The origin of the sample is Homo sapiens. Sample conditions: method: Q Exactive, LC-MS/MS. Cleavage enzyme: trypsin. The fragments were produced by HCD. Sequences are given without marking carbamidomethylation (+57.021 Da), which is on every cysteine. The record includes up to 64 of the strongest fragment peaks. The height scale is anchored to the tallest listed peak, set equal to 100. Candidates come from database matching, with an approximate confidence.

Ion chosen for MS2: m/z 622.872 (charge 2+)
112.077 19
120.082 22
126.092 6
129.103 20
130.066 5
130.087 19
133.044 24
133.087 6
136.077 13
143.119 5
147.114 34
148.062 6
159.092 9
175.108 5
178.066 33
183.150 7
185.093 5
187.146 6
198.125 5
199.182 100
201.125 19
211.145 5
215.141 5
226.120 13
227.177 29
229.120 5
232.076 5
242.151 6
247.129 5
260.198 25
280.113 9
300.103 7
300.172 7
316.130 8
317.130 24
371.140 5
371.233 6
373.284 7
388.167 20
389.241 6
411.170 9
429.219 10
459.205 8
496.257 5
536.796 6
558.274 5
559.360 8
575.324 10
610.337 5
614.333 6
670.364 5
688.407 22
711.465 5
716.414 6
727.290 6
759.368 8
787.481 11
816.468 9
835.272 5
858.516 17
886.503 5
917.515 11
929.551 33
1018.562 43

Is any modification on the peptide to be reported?
Yes, the peptide carries deamidation on Q6.

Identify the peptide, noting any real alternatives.
LITTQQ(+0.98)WLIK (confidence 95%)

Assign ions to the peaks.
199.182 -> a2 | 1018.562 -> y8 | 147.114 -> y1 | 227.177 -> b2 | 260.198 -> y2 | 688.407 -> y5 | 129.103 -> y1-18 | 130.087 -> y1-17 | 917.515 -> y7 | 429.219 -> internal Q(+0.98)WL | 159.092 -> imm(W) | 816.468 -> y6 | 559.360 -> y4 | 373.284 -> y3

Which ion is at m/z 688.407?
The annotation at m/z 688.407 is y5, which stands for the last 5 residues (QWLIK), charge 1+.

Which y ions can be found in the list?
y1, y2, y3, y4, y5, y6, y7 and y8.

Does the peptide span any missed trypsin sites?
Zero.